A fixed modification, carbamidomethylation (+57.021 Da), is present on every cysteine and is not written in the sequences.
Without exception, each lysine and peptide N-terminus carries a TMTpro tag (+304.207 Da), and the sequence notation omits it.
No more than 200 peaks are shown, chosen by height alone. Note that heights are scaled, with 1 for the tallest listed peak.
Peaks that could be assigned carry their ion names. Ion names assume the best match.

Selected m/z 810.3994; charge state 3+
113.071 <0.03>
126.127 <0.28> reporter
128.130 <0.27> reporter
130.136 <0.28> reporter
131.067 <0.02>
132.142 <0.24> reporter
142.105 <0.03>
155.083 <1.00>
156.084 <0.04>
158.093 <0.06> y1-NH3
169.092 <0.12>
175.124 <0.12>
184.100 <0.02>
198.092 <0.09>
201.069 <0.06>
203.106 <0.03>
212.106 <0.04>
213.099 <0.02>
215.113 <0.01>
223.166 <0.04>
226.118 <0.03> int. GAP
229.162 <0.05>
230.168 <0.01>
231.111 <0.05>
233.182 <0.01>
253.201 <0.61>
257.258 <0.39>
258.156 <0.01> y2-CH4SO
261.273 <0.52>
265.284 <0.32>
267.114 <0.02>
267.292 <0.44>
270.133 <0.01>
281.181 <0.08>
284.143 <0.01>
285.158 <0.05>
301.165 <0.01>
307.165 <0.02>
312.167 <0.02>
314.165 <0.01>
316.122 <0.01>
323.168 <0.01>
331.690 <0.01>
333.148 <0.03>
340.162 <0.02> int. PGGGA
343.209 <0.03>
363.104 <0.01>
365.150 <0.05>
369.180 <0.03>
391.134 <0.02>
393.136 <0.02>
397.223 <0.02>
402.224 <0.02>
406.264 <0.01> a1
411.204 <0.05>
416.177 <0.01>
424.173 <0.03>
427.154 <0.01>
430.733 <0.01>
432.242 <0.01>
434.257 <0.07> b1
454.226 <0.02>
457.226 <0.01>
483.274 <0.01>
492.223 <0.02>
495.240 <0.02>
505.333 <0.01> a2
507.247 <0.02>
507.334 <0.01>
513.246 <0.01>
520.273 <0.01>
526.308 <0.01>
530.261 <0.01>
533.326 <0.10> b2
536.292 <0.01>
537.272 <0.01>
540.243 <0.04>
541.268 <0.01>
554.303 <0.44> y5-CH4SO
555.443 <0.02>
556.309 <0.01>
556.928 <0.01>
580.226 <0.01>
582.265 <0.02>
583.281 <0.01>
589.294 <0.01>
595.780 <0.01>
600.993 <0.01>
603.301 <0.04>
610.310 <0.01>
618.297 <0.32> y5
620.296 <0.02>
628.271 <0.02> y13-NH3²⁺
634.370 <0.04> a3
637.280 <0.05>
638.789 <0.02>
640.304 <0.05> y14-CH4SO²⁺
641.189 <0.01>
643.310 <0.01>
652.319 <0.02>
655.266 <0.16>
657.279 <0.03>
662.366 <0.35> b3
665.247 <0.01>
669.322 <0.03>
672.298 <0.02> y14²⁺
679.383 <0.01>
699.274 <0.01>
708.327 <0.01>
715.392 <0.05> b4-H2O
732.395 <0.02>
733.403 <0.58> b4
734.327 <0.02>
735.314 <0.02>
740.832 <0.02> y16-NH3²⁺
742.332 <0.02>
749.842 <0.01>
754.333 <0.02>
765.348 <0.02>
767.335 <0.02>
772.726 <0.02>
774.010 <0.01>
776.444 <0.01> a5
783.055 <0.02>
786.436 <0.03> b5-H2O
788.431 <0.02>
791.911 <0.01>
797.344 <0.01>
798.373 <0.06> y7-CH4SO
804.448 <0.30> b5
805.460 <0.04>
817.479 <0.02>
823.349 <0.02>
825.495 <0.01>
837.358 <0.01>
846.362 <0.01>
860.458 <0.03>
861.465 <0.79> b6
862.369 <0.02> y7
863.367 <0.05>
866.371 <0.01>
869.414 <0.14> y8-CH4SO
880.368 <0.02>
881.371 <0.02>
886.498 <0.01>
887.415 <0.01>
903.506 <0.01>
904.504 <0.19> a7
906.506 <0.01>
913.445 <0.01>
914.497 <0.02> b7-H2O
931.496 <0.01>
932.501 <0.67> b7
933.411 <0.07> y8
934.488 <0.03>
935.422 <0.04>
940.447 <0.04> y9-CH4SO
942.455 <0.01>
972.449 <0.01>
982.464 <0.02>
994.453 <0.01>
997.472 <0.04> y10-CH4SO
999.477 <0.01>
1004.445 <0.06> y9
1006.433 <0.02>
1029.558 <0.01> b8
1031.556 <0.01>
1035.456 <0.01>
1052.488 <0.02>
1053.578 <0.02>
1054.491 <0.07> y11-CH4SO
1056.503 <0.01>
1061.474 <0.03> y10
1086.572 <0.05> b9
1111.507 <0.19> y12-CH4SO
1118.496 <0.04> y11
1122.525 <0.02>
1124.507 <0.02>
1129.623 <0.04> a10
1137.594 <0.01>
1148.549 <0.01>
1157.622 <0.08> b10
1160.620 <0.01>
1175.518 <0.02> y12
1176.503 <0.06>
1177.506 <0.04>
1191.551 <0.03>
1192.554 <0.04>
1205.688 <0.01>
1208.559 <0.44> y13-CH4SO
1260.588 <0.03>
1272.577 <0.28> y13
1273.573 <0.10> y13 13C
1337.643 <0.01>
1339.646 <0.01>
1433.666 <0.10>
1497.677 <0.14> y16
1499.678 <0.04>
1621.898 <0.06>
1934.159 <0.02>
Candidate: EVEAAGAPGAPGGGAAEDPAQM[+15.9949]R (high, 90%)
Mods: oxidation on M22
Elemental formula: C94[13C]7H162N28[15N]2O37S
Explained intensity: 52%
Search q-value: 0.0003
Source protein: Metadherin (Mtdh, A0A8C2QFL3)
Location: 90-112
Observed mass: 2428.176 Da

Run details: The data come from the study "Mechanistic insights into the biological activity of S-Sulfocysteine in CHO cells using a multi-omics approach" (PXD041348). The sample comes from Cricetulus griseus. Conditions of this sample: run type: fraction series; strain: CHO-K1 GS; material: cells; extract: tryptic peptides, high pH reversed-phase fraction; fraction: fraction 1. Digestion: trypsin. The peptides were measured on timsTOF Pro.